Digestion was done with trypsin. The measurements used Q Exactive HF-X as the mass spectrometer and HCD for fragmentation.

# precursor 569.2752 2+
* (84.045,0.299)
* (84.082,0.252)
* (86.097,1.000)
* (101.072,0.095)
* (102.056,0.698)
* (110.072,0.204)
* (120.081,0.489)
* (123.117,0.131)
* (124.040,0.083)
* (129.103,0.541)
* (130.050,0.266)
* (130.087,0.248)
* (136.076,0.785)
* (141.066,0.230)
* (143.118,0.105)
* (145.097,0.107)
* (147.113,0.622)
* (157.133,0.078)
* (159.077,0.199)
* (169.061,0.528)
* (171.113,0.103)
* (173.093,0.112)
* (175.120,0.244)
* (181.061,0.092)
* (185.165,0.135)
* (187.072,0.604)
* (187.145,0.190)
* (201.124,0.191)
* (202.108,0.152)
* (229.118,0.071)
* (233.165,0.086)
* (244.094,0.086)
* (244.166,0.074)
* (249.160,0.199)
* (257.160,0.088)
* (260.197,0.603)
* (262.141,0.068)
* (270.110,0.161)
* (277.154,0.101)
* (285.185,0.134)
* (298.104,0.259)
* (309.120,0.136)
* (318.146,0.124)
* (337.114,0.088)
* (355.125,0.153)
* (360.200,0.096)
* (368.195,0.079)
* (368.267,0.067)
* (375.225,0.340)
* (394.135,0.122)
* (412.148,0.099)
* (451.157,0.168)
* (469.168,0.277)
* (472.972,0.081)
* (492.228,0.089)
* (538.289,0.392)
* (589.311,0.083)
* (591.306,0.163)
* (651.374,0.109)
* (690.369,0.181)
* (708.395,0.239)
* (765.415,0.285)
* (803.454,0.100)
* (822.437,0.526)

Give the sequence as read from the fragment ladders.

The neutral mass is 1136.536 Da for the 2+ precursor at m/z 569.2752.

Stepping through the y ions from the C-terminus, beginning from water plus a proton (19.018):
y1 147.113: +128.095 = K
y2 260.197: +113.084 = L/I
y3 375.225: +115.028 = D
y4 538.289: +163.064 = Y
y5 651.374: +113.085 = L/I
y6 708.395: +57.021 = G
y7 765.415: +57.020 = G
y8 822.437: +57.022 = G
Subtracting the last y ion from MH+: 315.11 = a gap that could be E + W

From these steps alone: [315.11 Da]GGGLYDLK. Read L as L or I.

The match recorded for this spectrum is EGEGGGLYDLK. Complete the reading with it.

The gap of 315.11 is EGE, calculated 315.107.
The peptide's calculated mass is 1136.535 Da.

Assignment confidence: 99%
Assigned peaks: 84.045 -> E-H2O immonium | 84.082 -> K-NH3 immonium | 86.097 -> L/I immonium | 102.056 -> a1 | 129.103 -> y1-H2O | 130.087 -> y1-NH3 | 136.076 -> Y immonium | 143.118 -> internal-GL-CO | 147.113 -> y1 | 159.077 -> a2 | 169.061 -> b2-H2O | 171.113 -> internal-GL | 187.072 -> b2 | 201.124 -> internal-DL-CO | 229.118 -> internal-DL | 244.094 -> internal-GEG | 249.160 -> internal-LY-CO | 260.197 -> y2 | 277.154 -> internal-LY | 298.104 -> b3-H2O | 355.125 -> b4-H2O | 375.225 -> y3 | 412.148 -> b5-H2O | 469.168 -> b6-H2O | 538.289 -> y4 | 651.374 -> y5 | 708.395 -> y6 | 765.415 -> y7 | 822.437 -> y8